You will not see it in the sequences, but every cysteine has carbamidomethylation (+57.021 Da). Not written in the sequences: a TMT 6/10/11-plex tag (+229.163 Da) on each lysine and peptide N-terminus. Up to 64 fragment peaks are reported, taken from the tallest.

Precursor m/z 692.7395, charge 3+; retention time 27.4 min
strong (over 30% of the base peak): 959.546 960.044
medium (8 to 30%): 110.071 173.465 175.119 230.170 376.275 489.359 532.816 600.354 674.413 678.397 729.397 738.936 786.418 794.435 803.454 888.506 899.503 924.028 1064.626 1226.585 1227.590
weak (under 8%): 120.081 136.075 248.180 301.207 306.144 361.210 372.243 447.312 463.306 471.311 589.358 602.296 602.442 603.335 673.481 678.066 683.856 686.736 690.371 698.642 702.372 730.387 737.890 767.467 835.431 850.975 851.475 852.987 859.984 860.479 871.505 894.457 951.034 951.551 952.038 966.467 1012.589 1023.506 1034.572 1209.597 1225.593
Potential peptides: not identified
Observed mass: 2075.197 Da

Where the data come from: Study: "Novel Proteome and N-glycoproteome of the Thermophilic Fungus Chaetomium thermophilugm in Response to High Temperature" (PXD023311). The origin of the sample is Thermochaetoides thermophila. Conditions of this sample: strain: CGMCC 3.17990; material: mycelium; medium: CCM medium; time: 3 days growth; temperature: 30, 50 and 55 °C mixed in one TMT set; fraction: 5. The proteins underwent trypsin digestion. Fragment spectra were generated by HCD and measured on Q Exactive Plus.